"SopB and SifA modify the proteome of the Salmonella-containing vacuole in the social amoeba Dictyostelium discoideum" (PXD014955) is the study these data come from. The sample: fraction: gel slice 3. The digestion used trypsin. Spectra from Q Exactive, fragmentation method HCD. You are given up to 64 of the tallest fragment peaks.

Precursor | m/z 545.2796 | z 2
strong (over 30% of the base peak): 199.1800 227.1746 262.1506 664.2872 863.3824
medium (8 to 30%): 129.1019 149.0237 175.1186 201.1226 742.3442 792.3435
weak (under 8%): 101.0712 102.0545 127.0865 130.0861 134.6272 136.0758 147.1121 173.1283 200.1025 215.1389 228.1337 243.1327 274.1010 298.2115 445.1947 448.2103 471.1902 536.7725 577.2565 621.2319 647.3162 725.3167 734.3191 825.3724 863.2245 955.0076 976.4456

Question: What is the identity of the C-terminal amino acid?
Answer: R, arginine.

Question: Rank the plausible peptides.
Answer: IIAQSEADSR
Reliability: confident
Runners-up: -

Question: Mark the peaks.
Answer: Imm-Q at 101.0712, Imm-E at 102.0545, y1 at 175.1186, a2 at 199.1800, int AQ at 200.1025, b2 at 227.1746, y2 at 262.1506, int ADS at 274.1010, b3 at 298.2115, y4 at 448.2103, y5 at 577.2565, y6 at 664.2872, y7 at 792.3435, y8 at 863.3824

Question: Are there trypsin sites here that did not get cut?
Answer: Missed cleavages: none.

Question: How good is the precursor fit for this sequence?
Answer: m/z (calc) = 545.2804; error = -1.4 ppm.

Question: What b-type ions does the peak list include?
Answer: b2 and b3.

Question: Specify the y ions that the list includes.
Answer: y1, y2, y4, y5, y6, y7 and y8.